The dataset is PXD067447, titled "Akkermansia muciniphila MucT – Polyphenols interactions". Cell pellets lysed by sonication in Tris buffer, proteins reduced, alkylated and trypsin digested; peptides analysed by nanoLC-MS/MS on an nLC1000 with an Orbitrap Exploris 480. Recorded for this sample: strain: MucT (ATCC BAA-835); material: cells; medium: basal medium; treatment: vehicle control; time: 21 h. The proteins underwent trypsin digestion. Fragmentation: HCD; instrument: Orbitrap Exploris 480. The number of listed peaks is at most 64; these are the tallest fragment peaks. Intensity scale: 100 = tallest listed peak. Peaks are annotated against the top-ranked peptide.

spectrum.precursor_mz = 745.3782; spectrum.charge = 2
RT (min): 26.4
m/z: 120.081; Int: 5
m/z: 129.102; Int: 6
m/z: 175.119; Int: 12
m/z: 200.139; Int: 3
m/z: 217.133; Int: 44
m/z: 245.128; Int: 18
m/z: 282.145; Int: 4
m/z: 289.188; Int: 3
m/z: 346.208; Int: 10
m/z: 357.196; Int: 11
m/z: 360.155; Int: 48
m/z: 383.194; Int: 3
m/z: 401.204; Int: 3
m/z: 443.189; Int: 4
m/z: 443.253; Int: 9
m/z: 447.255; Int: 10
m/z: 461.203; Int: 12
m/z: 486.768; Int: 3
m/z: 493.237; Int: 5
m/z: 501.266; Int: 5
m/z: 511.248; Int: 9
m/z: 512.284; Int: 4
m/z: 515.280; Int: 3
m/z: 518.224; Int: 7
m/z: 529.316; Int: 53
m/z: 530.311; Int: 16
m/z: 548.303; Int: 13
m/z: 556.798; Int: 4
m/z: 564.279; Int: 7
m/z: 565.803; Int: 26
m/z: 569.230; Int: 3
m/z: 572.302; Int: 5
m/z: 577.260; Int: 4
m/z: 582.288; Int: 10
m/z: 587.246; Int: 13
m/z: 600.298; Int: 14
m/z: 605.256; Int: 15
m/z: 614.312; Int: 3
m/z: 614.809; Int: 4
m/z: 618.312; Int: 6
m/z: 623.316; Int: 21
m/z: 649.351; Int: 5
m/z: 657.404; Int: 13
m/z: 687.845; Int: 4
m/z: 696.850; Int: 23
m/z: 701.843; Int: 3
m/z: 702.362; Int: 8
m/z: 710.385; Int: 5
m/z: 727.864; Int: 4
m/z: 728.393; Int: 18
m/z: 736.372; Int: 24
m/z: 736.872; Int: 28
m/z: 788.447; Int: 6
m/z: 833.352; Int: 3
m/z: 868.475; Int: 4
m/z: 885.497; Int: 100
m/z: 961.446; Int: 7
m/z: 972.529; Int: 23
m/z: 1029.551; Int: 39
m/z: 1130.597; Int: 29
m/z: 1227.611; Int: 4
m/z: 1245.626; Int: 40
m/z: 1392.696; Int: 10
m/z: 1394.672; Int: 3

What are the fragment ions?
175.12 → y1 +R
657.40 → y6
788.45 → y7 +M
885.50 → y8 +P
443.25 → y8 2+
972.53 → y9 +S
486.77 → y9 2+
1029.55 → y10 +G
515.28 → y10 2+
1130.60 → y11 +T
565.80 → y11 2+
1245.63 → y12 +D
623.32 → y12 2+
1392.70 → y13 +F
696.85 → y13 2+
245.13 → b2 +PF
360.16 → b3 +D
461.20 → b4 +T
518.22 → b5 +G
605.26 → b6 +S
833.35 → b8 +PM
961.45 → b9 +K
512.28 → y5-NH3
868.48 → y8-NH3
556.80 → y11-H2O 2+
1227.61 → y12-H2O
614.31 → y12-H2O 2+
614.81 → y12-NH3 2+
687.85 → y13-H2O 2+
443.19 → b4-H2O
587.25 → b6-H2O
217.13 → a2
577.26 → a6
736.37 → parent-H2O 2+
357.20 → int PMK
120.08 → immonium F
736.87 → parent-H2O 2+ 13C

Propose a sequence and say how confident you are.
PFDTGSPMKPSGIR
Confidence: 0.99

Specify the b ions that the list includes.
b2, b3, b4, b5, b6, b8 and b9.

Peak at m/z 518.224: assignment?
Peak at m/z 518.224, assigned b5: the first 5 residues (PFDTG), charge 1+.

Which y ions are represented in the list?
y1, y6, y7, y8, y9, y10, y11, y12 and y13.